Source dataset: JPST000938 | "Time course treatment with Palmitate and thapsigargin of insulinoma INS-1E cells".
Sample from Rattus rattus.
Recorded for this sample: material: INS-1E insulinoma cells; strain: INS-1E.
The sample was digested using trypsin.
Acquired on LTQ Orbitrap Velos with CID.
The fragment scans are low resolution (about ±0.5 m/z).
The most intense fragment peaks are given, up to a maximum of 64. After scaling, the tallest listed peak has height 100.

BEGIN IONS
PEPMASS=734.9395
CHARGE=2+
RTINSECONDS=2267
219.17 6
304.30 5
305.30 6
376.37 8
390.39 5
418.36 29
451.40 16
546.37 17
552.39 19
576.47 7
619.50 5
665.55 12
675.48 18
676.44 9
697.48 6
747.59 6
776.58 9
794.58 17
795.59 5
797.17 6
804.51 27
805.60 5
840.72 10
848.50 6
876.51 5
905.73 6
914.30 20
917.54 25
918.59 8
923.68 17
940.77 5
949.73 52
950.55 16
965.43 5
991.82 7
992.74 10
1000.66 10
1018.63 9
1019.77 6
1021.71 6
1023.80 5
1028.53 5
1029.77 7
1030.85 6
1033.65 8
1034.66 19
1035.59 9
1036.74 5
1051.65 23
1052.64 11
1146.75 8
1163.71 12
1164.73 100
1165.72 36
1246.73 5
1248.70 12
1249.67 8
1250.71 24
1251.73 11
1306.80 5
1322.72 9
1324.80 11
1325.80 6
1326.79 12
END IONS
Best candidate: (itraq8)-LQEEITK(itraq8)
How sure: fairly high, 85%
Could also be: (itraq8)-LQEELTK(itraq8) (very low, 10%)
Mass error: -7.7 ppm | Explained intensity: 41% | Bond coverage: 6 of 6 | Stretches of unproven order: none
Assigned peaks under the best match:
| m/z | ion |
|---|---|
| 418.36 | b1 |
| 804.51 | b4 |
| 917.54 | b5 |
| 1051.65 | y6 |
| 552.39 | y2 |
| 1034.66 | y6-NH3 |
| 675.48 | b3 |
| 923.68 | y5 |
| 546.37 | b2 |
| 794.58 | y4 |
| 451.40 | y1 |
| 665.55 | y3 |
| 1052.64 | y6 iso1 |
| 1000.66 | b6-H2O |
| 776.58 | y4-H2O |
| 1018.63 | b6 |
| 676.44 | b3 iso1 |
| 1035.59 | y6-NH3 iso1 |
| 918.59 | b5 iso1 |
| 1033.65 | y6-H2O |
| 1019.77 | b6 iso1 |
| 905.73 | y5-H2O |
| 805.60 | b4 iso1 |
| 795.59 | y4 iso1 |
| 390.39 | a1 |